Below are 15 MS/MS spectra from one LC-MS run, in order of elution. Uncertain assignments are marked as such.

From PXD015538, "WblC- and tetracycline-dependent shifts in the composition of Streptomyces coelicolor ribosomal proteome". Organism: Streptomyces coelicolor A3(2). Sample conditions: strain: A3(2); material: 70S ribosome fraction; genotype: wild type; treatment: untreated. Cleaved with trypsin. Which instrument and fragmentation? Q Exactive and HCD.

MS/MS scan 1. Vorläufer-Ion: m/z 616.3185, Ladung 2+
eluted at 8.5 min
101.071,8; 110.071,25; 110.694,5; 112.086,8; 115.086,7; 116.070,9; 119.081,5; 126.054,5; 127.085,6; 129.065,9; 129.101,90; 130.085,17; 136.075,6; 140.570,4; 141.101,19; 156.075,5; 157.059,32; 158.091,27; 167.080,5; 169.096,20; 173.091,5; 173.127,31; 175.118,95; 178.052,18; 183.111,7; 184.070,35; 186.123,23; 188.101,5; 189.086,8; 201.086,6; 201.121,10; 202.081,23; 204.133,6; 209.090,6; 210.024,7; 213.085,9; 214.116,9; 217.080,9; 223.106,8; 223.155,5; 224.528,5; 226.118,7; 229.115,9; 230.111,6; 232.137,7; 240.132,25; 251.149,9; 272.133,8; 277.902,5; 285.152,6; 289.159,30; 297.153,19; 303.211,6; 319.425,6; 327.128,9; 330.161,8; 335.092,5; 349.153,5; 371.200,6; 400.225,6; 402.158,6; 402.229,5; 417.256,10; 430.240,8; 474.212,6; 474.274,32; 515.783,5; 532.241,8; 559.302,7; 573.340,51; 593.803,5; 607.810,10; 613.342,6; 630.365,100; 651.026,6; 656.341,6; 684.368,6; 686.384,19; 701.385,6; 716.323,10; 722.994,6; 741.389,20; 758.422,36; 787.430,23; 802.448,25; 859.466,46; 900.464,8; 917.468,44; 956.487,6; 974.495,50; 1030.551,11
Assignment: GSLDTQGVK(+57.02)NR
Probability: 60%
Also possible: (+57.02)-GSLDTQGVKNR (prob. 15%); something else (prob. 25%)
Neutral mass: 1230.622 Da
Fragment matches for the leading candidate: 101.071 = imm Q, 112.086 = imm R-NH3, 158.091 = y1-NH3+, 173.127 = SL-CO internal, 175.118 = y1+, 183.111 = SL-H2O internal, 189.086 = DT-CO internal, 201.121 = SL internal, 217.080 = DT internal, 229.115 = LD internal, 230.111 = TQ internal, 240.132 = b3-H2O+, 272.133 = y2-NH3+, 285.152 = QGV internal, 289.159 = y2+, 330.161 = LDT internal, 371.200 = y6-NH3++, 402.158 = DTQG internal, 430.240 = y7++, 474.212 = b5+, 474.274 = y3+, 573.340 = y4+, 607.810 = parent-NH3++, 613.342 = y5-NH3+, 630.365 = y5+, 741.389 = y6-NH3+, 758.422 = y6+, 859.466 = y7+, 956.487 = y8-H2O+, 974.495 = y8+

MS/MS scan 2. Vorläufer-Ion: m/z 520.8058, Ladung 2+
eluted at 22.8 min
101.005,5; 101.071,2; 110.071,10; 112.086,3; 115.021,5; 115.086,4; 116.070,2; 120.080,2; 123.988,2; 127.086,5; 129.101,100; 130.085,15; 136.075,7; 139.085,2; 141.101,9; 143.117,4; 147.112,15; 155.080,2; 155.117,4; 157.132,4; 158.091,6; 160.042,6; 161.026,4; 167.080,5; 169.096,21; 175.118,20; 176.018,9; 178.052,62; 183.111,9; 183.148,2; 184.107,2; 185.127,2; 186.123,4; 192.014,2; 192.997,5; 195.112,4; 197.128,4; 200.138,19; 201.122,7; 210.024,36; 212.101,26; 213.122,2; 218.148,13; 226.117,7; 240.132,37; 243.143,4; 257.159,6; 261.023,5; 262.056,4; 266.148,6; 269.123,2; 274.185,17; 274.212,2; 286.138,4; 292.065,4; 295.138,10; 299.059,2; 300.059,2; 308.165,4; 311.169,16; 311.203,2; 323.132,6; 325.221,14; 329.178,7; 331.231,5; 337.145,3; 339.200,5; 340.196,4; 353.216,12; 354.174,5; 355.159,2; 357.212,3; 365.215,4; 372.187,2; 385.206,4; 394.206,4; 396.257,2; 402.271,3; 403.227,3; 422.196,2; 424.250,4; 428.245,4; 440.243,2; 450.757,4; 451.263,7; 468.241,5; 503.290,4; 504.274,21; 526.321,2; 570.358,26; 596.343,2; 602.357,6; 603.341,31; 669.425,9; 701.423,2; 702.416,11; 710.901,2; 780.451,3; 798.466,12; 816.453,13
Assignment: (+43.01)-AKEVPAAIAK
Probability: 85%
Also possible: something else (prob. 15%)
Chemical formula: C46H81N13O14
Precursor mass error: -5.3 ppm
Explained intensity: 31%
Neutral mass: 1039.597 Da
Fragment matches: 129.101 = y1-H2O+, 130.085 = y1-NH3+, 147.112 = y1+, 200.138 = y2-H2O+, 201.122 = y2-NH3+, 218.148 = y2+, 226.117 = b2-NH3+, 243.143 = b2+, 311.169 = b6-H2O++, 331.231 = y3+, 354.174 = b3-H2O+, 355.159 = b3-NH3+, 372.187 = b3+, 402.271 = y4+, 403.227 = b8-H2O++, 570.358 = y6+, 669.425 = y7+, 780.451 = y8-H2O+, 798.466 = y8+

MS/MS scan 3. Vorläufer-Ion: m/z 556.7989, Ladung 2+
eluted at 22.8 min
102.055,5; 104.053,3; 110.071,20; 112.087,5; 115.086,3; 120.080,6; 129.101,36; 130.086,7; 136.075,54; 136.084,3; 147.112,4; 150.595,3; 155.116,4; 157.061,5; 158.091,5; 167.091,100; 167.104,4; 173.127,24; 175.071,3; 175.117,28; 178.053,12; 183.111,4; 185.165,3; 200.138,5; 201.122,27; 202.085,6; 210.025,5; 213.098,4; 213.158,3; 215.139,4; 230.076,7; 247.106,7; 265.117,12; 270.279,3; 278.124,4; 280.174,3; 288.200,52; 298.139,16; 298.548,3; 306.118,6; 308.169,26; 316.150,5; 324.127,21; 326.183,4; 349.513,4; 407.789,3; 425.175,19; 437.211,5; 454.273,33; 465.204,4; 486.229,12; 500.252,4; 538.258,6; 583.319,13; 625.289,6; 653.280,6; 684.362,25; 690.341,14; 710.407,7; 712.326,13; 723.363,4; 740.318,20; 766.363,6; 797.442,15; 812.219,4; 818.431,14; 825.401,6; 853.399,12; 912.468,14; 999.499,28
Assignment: ISDLTEH(+57.02)LK
Probability: 75%
Also possible: something else (prob. 25%)
Neutral mass: 1111.583 Da
Fragment matches: 102.055 = imm E, 110.071 = imm H, 129.101 = y1-H2O+, 130.086 = y1-NH3+, 147.112 = y1+, 173.127 = a2+, 183.111 = b2-H2O+, 201.122 = b2+, 298.139 = b3-H2O+, 316.150 = b3+, 425.175 = TEH(+57.02) internal, 437.211 = EH(+57.02)L internal, 454.273 = y3+, 500.252 = y8++, 538.258 = LTEH(+57.02) internal, 583.319 = y4+, 684.362 = y5+, 797.442 = y6+, 825.401 = a7+, 853.399 = b7+, 912.468 = y7+, 999.499 = y8+

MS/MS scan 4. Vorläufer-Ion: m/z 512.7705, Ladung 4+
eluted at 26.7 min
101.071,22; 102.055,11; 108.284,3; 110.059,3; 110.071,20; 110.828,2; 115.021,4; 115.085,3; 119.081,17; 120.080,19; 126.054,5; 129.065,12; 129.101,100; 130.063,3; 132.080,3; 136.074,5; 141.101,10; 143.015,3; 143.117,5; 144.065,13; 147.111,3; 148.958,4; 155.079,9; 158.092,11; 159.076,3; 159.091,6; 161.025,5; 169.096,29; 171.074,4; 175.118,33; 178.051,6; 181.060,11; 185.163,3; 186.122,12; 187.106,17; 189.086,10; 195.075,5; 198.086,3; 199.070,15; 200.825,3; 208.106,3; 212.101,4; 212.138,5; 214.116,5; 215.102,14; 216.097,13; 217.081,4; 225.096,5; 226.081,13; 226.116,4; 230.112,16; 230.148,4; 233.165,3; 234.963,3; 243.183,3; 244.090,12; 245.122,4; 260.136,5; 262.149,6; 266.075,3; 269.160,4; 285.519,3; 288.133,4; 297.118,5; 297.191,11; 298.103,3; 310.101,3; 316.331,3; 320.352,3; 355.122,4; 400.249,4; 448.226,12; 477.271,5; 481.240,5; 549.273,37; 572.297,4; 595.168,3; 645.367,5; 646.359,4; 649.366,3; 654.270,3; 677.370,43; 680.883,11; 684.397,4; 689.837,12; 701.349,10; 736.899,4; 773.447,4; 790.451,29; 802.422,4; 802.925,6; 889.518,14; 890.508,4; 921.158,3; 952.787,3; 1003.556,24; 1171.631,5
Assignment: VDTQNEAGTKNVIKTWSR via the M+1 peak
Probability: 90%
Chemical formula: C87H143N27O30
Explained intensity: 37%
Neutral mass: 2047.053 Da (M+1 peak)
Fragment matches: 101.071 = imm Q, 102.055 = imm E, 158.092 = y1-NH3+, 159.091 = imm W, 175.118 = y1+, 187.106 = a2+, 212.101 = AGT-H2O internal, 215.102 = b2+, 230.112 = AGT internal, 245.122 = y2-NH3+, 262.149 = y2+, 448.226 = y3+, 549.273 = y4+, 645.367 = y11++, 677.370 = y5+, 680.883 = y12++, 736.899 = y13-NH3++, 790.451 = y6+, 802.422 = y14++, 802.925 = y14++ iso1, 889.518 = y7+, 1003.556 = y8+

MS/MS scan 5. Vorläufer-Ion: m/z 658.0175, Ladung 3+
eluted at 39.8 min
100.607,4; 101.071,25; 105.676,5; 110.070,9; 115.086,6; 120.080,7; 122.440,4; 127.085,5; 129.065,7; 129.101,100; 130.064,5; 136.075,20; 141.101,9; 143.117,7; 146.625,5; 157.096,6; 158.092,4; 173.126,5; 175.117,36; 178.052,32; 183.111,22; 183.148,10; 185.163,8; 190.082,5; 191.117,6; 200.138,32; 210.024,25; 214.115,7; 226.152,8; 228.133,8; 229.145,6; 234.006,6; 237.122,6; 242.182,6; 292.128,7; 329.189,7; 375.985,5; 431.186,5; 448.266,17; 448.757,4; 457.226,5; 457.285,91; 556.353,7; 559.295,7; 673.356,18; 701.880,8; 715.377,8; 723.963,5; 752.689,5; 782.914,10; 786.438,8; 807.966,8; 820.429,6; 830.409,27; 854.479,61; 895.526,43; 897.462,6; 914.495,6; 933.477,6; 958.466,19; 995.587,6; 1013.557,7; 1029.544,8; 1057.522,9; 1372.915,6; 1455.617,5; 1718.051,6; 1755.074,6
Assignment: RGPFTVGDQVQLTDPKGR via the M+1 peak
Probability: 99%
Chemical formula: C85H139N27O27
Explained intensity: 31%
Neutral mass: 1971.031 Da (M+1 peak)
Fragment matches: 101.071 = imm Q, 120.080 = imm F, 158.092 = y1-NH3+, 175.117 = y1+, 229.145 = y4++, 457.285 = y4+, 559.295 = b5+, 673.356 = y6+, 715.377 = b7+, 786.438 = y7+, 830.409 = b8+, 897.462 = y8-NH3+, 914.495 = y8+, 958.466 = b9+, 1013.557 = y9+, 1057.522 = b10+

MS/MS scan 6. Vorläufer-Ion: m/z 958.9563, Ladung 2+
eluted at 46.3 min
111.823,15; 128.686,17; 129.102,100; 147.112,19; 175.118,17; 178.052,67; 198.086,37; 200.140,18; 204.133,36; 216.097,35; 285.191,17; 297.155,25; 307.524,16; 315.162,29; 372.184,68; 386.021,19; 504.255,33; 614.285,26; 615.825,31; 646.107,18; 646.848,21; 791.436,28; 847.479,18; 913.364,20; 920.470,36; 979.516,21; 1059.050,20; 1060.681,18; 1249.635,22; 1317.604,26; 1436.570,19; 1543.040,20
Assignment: (+43.01)-ATVGEVGNAEQSNINWGK
Probability: 40%
Also possible: something else (prob. 60%)
Neutral mass: 1915.898 Da
Fragment matches: 129.102 = y1-H2O+, 147.112 = y1+, 198.086 = b2-H2O+, 204.133 = y2+, 216.097 = b2+, 297.155 = b3-H2O+, 315.162 = b3+, 372.184 = b4+, 504.255 = y4+, 1317.604 = y12+

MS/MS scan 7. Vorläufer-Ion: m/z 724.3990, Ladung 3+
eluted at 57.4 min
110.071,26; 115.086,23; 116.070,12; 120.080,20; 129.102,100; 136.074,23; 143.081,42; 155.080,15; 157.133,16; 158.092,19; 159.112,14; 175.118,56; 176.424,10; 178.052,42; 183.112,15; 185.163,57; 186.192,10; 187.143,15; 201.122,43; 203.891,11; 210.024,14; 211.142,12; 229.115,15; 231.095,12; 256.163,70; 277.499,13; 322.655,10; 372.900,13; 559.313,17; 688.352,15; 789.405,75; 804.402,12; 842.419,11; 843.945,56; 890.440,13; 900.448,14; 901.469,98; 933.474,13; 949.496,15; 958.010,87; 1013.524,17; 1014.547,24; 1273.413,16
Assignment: AAILDSVREQGKLTEELAAR via the M+1 peak
Probability: 90%
Chemical formula: C92H160N28O32
Explained intensity: 55%
Neutral mass: 2170.175 Da (M+1 peak)
Fragment matches: 115.086 = a2+, 143.081 = b2+, 158.092 = y1-NH3+, 175.118 = y1+, 201.122 = LD-CO internal, 229.115 = LD internal, 231.095 = TE internal, 256.163 = b3+, 559.313 = y5+, 688.352 = y6+, 789.405 = y7+, 843.945 = y15++, 901.469 = y16++, 949.496 = y17-NH3++, 958.010 = y17++, 1014.547 = y18++

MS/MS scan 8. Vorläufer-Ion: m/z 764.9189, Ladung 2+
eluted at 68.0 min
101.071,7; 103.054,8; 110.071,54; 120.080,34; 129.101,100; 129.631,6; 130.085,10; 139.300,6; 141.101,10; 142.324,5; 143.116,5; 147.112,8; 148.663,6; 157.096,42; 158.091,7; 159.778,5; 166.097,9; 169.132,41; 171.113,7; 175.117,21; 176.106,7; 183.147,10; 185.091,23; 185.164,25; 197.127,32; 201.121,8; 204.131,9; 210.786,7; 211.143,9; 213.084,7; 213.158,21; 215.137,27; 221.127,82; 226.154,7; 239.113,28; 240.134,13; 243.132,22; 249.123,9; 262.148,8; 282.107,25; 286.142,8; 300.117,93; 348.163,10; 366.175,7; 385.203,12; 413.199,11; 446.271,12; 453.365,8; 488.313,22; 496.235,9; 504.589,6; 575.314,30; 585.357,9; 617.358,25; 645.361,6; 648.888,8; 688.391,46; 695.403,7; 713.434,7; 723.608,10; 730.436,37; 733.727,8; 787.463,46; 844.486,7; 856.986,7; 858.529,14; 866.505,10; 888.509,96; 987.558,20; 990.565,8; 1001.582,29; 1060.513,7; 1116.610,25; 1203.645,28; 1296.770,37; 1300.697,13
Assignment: VGAPSDITVIELASR via the M+1 peak
Probability: 99%
Chemical formula: C66H114N18O23
Explained intensity: 42%
Neutral mass: 1527.823 Da (M+1 peak)
Fragment matches: 129.101 = a2+, 157.096 = b2+, 158.091 = y1-NH3+, 175.117 = y1+, 262.148 = y2+, 282.107 = PSD-H2O internal, 300.117 = PSD internal, 413.199 = PSDI internal, 446.271 = y4+, 575.314 = y5+, 688.391 = y6+, 787.463 = y7+, 888.509 = y8+, 1001.582 = y9+, 1116.610 = y10+, 1203.645 = y11+, 1300.697 = y12+

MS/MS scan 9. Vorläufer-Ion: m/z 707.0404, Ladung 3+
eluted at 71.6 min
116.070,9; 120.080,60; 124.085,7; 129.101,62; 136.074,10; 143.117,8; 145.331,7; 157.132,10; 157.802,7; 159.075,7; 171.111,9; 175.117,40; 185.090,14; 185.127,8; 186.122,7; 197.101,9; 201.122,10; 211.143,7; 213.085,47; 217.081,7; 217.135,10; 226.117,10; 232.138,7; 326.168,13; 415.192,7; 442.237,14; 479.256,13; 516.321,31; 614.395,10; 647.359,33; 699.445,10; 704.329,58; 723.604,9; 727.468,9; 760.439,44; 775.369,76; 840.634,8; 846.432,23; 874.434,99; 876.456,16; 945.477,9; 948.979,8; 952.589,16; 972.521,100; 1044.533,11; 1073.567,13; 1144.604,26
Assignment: GRLDFDAVVATPDLMGKVGR via the M+2 peak
Probability: 99%
Chemical formula: C92H153N27O28S
Explained intensity: 70%
Neutral mass: 2118.099 Da (M+2 peak)
Fragment matches: 120.080 = imm F, 143.117 = AV-CO internal, 171.111 = AV internal, 175.117 = y1+, 185.090 = PD-CO internal, 186.122 = GK internal, 197.101 = b2-NH3+, 213.085 = PD internal, 232.138 = y2+, 326.168 = PDL internal, 442.237 = b4+, 516.321 = y5+, 647.359 = y6+, 704.329 = b6+, 760.439 = y7+, 775.369 = b7+, 874.434 = b8+, 972.521 = y9+, 1044.533 = b10+, 1073.567 = y10+, 1144.604 = y11+

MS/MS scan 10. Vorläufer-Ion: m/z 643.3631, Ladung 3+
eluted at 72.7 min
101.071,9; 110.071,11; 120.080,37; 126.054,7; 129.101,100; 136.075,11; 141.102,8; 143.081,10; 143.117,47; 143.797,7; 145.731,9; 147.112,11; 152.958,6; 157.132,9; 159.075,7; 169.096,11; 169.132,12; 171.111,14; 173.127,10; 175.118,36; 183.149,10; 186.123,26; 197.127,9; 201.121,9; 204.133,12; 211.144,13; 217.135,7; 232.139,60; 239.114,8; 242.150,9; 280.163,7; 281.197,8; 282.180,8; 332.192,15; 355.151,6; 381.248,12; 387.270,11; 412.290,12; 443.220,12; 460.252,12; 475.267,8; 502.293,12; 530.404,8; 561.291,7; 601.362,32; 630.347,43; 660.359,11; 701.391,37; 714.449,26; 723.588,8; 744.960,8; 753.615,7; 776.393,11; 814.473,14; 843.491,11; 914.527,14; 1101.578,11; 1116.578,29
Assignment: FAKQPPTVIMLAGLQGAGK via the M+1 peak
Probability: 90%
Chemical formula: C88H147N23O23S
Explained intensity: 37%
Neutral mass: 1927.067 Da (M+1 peak)
Fragment matches: 101.071 = imm Q, 120.080 = imm F, 129.101 = y1-H2O+, 147.112 = y1+, 186.123 = y2-H2O+, 204.133 = y2+, 242.150 = LAG internal, 332.192 = y4+, 443.220 = y5-NH3+, 460.252 = y5+, 475.267 = b4+, 630.347 = y7+, 701.391 = y8+, 814.473 = y9+

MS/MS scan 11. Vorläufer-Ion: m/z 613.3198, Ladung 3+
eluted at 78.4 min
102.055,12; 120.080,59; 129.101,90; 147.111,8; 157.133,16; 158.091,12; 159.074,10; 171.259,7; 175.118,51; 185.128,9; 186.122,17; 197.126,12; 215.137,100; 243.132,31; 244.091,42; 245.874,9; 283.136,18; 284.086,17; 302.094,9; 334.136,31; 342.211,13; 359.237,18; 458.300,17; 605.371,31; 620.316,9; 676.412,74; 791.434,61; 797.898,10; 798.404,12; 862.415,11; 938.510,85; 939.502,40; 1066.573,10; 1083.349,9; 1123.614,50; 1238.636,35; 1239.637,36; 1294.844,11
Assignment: LEGDALDGKFDAFVLAR via the M+1 peak
Probability: 99%
Chemical formula: C83H129N21O26
Explained intensity: 78%
Neutral mass: 1836.938 Da (M+1 peak)
Fragment matches: 102.055 = imm E, 120.080 = imm F, 157.133 = AL-CO internal, 158.091 = y1-NH3+, 175.118 = y1+, 185.128 = AL internal, 186.122 = GK internal, 215.137 = a2+, 243.132 = b2+, 244.091 = GDA internal, 284.086 = EGD-H2O internal, 302.094 = EGD internal, 334.136 = FDA internal, 342.211 = y3-NH3+, 359.237 = y3+, 458.300 = y4+, 605.371 = y5+, 676.412 = y6+, 791.434 = y7+, 797.898 = y15++, 798.404 = y15++ iso1, 938.510 = y8+, 1123.614 = y10+, 1238.636 = y11+, 1239.637 = y11+ iso1

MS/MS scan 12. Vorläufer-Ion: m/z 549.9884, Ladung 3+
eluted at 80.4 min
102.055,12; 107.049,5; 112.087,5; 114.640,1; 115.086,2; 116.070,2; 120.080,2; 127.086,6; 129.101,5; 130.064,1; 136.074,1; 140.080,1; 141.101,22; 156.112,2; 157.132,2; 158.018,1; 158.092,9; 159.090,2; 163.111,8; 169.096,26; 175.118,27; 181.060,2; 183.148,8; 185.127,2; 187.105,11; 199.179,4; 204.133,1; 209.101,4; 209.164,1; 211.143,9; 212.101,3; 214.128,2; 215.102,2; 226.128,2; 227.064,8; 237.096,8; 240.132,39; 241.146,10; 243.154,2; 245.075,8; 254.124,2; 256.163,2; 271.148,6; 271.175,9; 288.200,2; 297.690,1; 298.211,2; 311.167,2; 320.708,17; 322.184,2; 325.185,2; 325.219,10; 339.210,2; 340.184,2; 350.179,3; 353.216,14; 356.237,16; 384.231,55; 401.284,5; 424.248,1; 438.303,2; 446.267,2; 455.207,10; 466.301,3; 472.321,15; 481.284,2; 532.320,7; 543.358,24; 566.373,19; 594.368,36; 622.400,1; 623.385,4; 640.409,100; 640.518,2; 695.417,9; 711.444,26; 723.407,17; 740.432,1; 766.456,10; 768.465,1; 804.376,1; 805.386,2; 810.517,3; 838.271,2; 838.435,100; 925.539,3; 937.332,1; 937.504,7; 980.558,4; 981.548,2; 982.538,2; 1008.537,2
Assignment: (+57.02)-RGLPLEDVAPAALLR
Probability: 90%
Chemical formula: C73H126N22O21
Precursor mass error: -2.1 ppm
Explained intensity: 85%
Neutral mass: 1646.943 Da
Fragment matches: 102.055 = imm E, 112.087 = imm R-NH3, 141.101 = AP-CO internal, 157.132 = AL-CO internal, 158.092 = y1-NH3+, 169.096 = AP internal, 175.118 = y1+, 183.148 = LP-CO internal, 185.127 = AL internal, 187.105 = DV-CO internal, 211.143 = LP internal, 214.128 = b1+, 215.102 = DV internal, 227.064 = ED-H2O internal, 240.132 = APA internal, 241.146 = b4++, 243.154 = a2+, 245.075 = ED internal, 254.124 = b2-NH3+, 256.163 = AAL internal, 271.148 = b2+, 271.175 = y2-NH3+, 288.200 = y2+, 297.690 = b5++, 298.211 = ALL internal, 311.167 = APAA internal, 320.708 = y6++, 340.184 = PLE internal, 353.216 = PAAL internal, 356.237 = a3+, 384.231 = b3+, 401.284 = y3+, 455.207 = PLED internal, 466.301 = PAALL internal, 472.321 = y4+, 481.284 = b4+, 543.358 = y5+, 566.373 = a5+, 594.368 = b5+, 623.385 = y6-NH3+, 640.409 = y6+, 695.417 = a6+, 711.444 = y7+, 723.407 = b6+, 810.517 = y8+, 838.435 = b7+, 925.539 = y9+, 937.504 = b8+, 1008.537 = b9+

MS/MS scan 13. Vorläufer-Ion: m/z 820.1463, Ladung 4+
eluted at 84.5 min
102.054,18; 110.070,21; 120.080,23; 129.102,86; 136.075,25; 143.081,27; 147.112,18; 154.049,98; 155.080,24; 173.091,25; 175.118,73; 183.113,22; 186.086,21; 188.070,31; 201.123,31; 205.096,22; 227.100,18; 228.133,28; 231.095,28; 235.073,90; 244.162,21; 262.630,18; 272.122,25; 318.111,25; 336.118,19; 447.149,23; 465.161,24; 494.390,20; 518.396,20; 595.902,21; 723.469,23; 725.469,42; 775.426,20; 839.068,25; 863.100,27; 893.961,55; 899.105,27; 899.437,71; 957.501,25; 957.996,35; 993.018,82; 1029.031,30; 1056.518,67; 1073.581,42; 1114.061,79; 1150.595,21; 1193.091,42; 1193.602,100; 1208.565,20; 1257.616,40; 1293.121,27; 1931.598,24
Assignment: SM(+15.99)TEVQAESAGNAAQQAEREVGQLTKELER via the M+1 peak
Probability: 90%
Chemical formula: C132H222N42O53S
Explained intensity: 42%
Neutral mass: 3276.556 Da (M+1 peak)
Fragment matches: 102.054 = imm E, 175.118 = y1+, 235.073 = b2+, 272.122 = b3-CH4SO+, 318.111 = b3-H2O+, 336.118 = b3+, 447.149 = b4-H2O+, 465.161 = b4+, 775.426 = y6+, 957.501 = y16++, 957.996 = y16++ iso1, 993.018 = y17++, 1073.581 = y9+, 1114.061 = y20++, 1193.091 = y22++, 1193.602 = y22++ iso1, 1257.616 = y23++, 1293.121 = y24++

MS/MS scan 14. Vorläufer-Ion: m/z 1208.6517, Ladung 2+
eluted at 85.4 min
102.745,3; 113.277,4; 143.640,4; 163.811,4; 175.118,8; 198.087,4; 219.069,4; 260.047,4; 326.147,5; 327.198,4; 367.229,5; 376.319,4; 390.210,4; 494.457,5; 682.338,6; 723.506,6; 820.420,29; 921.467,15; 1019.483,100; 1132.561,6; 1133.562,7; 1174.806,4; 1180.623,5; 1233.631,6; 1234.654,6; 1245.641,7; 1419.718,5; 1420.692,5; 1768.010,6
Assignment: IVNGDTVILASSLIPGNENAVYR via the M+1 peak
Probability: 80%
Also possible: IVN(+0.98)GDTVILASSLIPGNENAVYR (prob. 10%)
Neutral mass: 2415.289 Da (M+1 peak)
Fragment matches for the leading candidate: 175.118 = y1+, 327.198 = b3+, 682.338 = b7-NH3+, 1019.483 = y9+, 1132.561 = y10+, 1133.562 = y10+ iso1, 1245.641 = y11+, 1419.718 = y13+

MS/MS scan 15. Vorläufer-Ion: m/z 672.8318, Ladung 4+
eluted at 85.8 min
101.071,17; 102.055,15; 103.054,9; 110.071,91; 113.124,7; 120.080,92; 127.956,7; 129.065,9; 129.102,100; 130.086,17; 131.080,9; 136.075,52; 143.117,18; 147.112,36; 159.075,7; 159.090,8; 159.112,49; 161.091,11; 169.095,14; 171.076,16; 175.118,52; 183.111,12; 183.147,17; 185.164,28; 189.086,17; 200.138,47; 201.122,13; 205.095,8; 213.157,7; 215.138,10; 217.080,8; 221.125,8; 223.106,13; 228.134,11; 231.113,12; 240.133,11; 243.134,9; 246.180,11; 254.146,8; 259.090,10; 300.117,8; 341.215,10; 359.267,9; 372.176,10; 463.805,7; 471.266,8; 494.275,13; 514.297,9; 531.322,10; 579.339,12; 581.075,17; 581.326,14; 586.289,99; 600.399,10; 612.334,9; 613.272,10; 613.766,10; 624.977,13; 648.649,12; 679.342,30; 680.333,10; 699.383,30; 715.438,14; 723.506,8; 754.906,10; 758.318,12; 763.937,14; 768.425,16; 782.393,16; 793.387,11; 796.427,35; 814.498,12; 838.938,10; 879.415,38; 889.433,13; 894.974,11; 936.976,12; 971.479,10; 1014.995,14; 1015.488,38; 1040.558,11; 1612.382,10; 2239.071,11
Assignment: TSEELVSALGDLDKVSAEYADRYR via the M+1 peak
Probability: 90%
Chemical formula: C115H183N31O43
Explained intensity: 20%
Neutral mass: 2687.298 Da (M+1 peak)
Fragment matches: 102.055 = imm E, 136.075 = imm Y, 161.091 = a2+, 171.076 = b2-H2O+, 175.118 = y1+, 189.086 = b2+, 300.117 = b3-H2O+, 494.275 = y3+, 679.342 = y11++, 879.415 = y15++, 971.479 = y17++, 1014.995 = y18++, 1015.488 = y18++ iso1